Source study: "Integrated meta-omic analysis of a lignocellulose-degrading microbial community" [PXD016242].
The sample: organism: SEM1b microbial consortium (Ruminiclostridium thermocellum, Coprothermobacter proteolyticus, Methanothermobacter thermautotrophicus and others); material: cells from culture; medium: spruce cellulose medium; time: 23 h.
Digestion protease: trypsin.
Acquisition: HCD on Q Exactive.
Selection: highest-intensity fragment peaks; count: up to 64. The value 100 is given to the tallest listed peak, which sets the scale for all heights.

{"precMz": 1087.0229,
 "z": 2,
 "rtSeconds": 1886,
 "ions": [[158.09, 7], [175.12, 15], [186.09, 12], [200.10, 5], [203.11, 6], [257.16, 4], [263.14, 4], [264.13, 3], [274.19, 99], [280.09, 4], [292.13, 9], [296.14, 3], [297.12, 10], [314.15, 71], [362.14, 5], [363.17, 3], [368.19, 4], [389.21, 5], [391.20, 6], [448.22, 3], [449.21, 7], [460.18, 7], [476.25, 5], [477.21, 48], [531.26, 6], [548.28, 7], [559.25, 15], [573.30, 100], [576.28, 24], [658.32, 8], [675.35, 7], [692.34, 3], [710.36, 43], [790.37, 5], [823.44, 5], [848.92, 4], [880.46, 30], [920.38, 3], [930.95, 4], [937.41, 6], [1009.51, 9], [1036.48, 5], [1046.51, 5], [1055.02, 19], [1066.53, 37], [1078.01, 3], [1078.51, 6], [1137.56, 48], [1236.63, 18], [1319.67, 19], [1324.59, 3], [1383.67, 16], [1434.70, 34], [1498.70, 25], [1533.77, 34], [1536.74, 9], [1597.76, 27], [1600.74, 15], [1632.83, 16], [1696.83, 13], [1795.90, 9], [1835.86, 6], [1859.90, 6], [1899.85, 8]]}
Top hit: NAQYVVDM(+15.99)VAGEGIHPSDVR
How sure: 0.99
Molecular formula: C92H145N27O32S | Precursor error: +2.0 ppm | Intensity explained: 97% | Bond coverage: 18 of 19 | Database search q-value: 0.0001 | Protein: Coenzyme F420 hydrogenase subunit alpha (frhA, P19496) | Measured neutral mass: 2172.031 Da
Peak identities: 158.09 a_2, 175.12 y_1, 186.09 b_2, 200.10 internal AQ, 257.16 y_2-NH3, 263.14 internal YV, 264.13 internal QY-CO, 274.19 y_2, 292.13 internal QY, 296.14 b_3-H2O, 297.12 b_3-NH3, 314.15 b_3, 362.14 internal VDM(+15.99), 363.17 internal AQY, 389.21 y_3, 391.20 internal QYV, 449.21 a_4, 460.18 b_4-NH3, 476.25 y_4, 477.21 b_4, 548.28 a_5, 559.25 b_5-NH3, 573.30 y_5, 576.28 b_5, 658.32 b_6-NH3, 675.35 b_6, 692.34 y_13++, 710.36 y_6, 790.37 b_7, 823.44 y_7, 848.92 y_16++, 880.46 y_8, 920.38 b_8-NH3, 937.41 b_8, 1009.51 y_9, 1036.48 b_9, 1055.02 precursor-CH4SO++, 1066.53 y_10, 1078.01 precursor-H2O++, 1078.51 precursor-NH3++, 1137.56 y_11, 1236.63 y_12, 1319.67 y_13-CH4SO, 1383.67 y_13, 1434.70 y_14-CH4SO, 1498.70 y_14, 1533.77 y_15-CH4SO, 1536.74 b_15-CH4SO, 1597.76 y_15, 1600.74 b_15, 1632.83 y_16-CH4SO, 1696.83 y_16, 1795.90 y_17-CH4SO, 1835.86 b_18-CH4SO, 1859.90 y_17, 1899.85 b_18